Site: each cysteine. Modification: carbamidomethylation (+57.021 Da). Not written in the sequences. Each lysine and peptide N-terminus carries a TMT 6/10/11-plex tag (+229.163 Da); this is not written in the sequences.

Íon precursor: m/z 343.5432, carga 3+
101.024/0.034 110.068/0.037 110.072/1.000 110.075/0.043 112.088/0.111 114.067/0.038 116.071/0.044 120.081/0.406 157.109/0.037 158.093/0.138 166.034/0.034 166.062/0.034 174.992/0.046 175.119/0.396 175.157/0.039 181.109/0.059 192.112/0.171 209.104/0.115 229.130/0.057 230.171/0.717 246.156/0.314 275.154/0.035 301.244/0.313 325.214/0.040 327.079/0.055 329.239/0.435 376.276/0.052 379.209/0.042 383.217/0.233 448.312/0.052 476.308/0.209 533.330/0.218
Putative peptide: VFGLHAR
Estimated confidence: 99%
Modified residues: only the fixed ones
Chemical formula: C45[13C]4H78N13[15N]O10
Error: -5.1 ppm
Protein: Novel protein (si:ch211-240l19.8, Q5RI57)
Position in protein: 30-36
Organism: Danio rerio
Annotation: 110.072 [H immonium], 230.171 [whole tag], 329.239 [b1], 120.081 [F immonium], 175.119 [y1], 246.156 [y2], 301.244 [a1], 383.217 [y3], 533.330 [b3], 476.308 [b2], 192.112 [y3++], 158.093 [y1-NH3], 209.104 [HA internal], 112.088 [R-NH3 immonium], 181.109 [HA-CO internal], 229.130 [y2-NH3], 448.312 [a2], 379.209 [GLHA internal], 157.109 [y1-H2O]

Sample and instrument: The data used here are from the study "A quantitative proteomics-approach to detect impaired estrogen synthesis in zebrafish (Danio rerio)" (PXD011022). Organism(s): Danio rerio. Tissue homogenized in urea/thiourea/CHAPS/TEAB; TCEP reduction, iodoacetamide alkylation, overnight trypsin digestion; TMT-6plex labelling and pooling; nanoLC gradient 5–95% acetonitrile, data-dependent acquisition on Q Exactive. Conditions of this sample: material: testis; time: 21 days exposure. Proteins were proteolysed with trypsin. The experiment used Q Exactive as its mass spectrometer.